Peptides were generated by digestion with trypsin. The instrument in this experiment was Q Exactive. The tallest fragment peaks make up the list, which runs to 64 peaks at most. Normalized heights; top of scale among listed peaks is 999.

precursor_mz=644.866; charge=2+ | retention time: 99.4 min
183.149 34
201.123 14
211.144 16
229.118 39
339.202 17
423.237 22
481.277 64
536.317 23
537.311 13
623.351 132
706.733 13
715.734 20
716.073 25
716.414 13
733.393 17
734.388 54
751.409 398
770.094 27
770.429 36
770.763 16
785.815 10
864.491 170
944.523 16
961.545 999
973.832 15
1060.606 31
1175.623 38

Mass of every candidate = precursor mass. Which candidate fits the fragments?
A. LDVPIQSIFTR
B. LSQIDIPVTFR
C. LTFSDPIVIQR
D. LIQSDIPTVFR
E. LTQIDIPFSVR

Choice A, LDVPIQSIFTR. How many b and y ions does each candidate match? 9 for A, 3 for B, 1 for C, 1 for D and 1 for E.

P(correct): 0.99
Matched peaks:
- internal-PI-28, 183.149
- a2, 201.123
- internal-PI, 211.144
- b2, 229.118
- internal-PIQ, 339.202
- y3, 423.237
- y8^2, 481.277
- y4, 536.317
- y5, 623.351
- y6-18, 733.393
- y6-17, 734.388
- y6, 751.409
- y7, 864.491
- y8-17, 944.523
- y8, 961.545
- y9, 1060.606